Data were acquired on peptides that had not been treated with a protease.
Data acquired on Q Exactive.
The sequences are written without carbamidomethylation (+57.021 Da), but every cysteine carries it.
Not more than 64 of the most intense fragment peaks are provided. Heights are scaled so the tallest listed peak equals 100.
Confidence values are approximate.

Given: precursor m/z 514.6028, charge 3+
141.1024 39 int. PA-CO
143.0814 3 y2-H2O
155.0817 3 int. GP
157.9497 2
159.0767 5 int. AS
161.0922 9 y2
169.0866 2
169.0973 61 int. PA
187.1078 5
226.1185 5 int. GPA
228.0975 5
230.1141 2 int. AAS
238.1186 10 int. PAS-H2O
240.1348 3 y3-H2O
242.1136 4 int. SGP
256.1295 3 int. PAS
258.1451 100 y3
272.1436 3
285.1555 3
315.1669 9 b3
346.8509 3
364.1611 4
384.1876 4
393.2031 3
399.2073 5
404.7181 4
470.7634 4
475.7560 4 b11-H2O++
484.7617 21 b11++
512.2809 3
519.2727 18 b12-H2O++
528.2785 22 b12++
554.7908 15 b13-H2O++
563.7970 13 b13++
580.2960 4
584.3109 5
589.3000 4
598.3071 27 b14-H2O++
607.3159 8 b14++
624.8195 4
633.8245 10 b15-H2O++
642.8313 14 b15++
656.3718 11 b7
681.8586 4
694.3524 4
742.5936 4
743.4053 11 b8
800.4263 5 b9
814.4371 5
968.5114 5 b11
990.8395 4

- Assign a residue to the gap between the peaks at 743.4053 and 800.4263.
  The match is glycine (G): gap 57.0210, residue mass 57.0215.

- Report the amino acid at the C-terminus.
  Alanine, written A.

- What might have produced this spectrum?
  {"KADKAAASGPASASAPAA": "near certain"}

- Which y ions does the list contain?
  y2 and y3.